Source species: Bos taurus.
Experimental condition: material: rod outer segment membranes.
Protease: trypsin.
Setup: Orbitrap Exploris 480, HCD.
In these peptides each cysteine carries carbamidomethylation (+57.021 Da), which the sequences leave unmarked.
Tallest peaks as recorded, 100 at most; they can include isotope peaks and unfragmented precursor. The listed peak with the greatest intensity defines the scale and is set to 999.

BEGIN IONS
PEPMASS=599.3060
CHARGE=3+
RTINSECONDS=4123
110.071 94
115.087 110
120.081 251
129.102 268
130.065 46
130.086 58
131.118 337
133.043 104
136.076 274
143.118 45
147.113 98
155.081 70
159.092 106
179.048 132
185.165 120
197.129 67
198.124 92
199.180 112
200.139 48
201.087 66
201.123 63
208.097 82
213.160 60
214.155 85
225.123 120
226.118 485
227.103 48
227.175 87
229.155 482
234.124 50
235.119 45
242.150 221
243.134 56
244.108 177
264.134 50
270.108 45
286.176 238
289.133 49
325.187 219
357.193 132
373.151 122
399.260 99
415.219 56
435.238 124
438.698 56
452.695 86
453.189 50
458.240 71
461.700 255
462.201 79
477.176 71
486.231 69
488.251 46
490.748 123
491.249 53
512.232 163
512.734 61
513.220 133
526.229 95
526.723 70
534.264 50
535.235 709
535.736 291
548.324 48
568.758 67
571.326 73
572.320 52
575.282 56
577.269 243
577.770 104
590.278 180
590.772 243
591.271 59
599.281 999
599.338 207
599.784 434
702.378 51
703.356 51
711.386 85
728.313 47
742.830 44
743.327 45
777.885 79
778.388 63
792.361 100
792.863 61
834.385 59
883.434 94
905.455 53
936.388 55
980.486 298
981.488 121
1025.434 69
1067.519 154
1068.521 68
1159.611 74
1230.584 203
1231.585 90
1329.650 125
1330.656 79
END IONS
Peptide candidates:
1. LQPQVYSPGDYICKK (high)
Theoretical neutral mass: 1794.8975 Da | Intensity explained: 26% | Cleavages seen: 10 of 14 | Observed mass: 1794.896 Da | Residues whose order the peaks leave open: L1-Q2, P3-Q4, G9-D10, C13-K14
Peak assignments:
y8: 980.486
Y immonium: 136.076
y1-H2O: 129.102
b2: 242.150
internal PQV: 325.187
y10: 1230.584
y9: 1067.519
y11: 1329.650
y3: 435.238
y8++: 490.748
y8 13C: 981.488
b2-NH3: 225.123
C(cam) immonium: 133.043
y1: 147.113
y7: 883.434
y10 13C: 1231.585
y5: 711.386
a2: 214.155
y11 13C: 1330.656
y13++: 777.885
y9 13C: 1068.521
y13++ 13C: 778.388
y1-NH3: 130.086
internal PQVYS: 575.282
y8++ 13C: 491.249
y9++: 534.264
y4: 548.324
internal PQVY: 488.251
internal PGD: 270.108